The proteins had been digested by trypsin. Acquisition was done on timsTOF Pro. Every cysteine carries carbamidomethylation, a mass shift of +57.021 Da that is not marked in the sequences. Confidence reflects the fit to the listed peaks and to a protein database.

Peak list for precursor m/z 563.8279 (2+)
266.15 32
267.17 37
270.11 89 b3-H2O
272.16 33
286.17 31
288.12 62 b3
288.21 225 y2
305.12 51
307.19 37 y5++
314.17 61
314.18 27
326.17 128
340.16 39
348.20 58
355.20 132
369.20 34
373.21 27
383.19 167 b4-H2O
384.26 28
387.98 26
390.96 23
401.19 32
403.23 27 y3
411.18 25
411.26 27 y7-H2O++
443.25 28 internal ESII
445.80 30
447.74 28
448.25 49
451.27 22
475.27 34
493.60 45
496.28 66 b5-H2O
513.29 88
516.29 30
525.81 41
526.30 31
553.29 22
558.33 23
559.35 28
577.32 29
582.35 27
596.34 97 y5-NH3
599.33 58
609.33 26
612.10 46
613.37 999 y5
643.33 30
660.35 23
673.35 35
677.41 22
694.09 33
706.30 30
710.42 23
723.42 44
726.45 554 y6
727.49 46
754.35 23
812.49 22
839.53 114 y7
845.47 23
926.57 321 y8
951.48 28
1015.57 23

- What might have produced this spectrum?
  AESIIPIDIR
Confidence in the match: 99%
Runners-up: none

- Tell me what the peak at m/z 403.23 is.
  m/z 403.23 is due to y3, that is, the last 3 residues (DIR), charge 1+.

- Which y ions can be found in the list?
  y2, y3, y5, y6, y7 and y8.

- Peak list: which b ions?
  b3.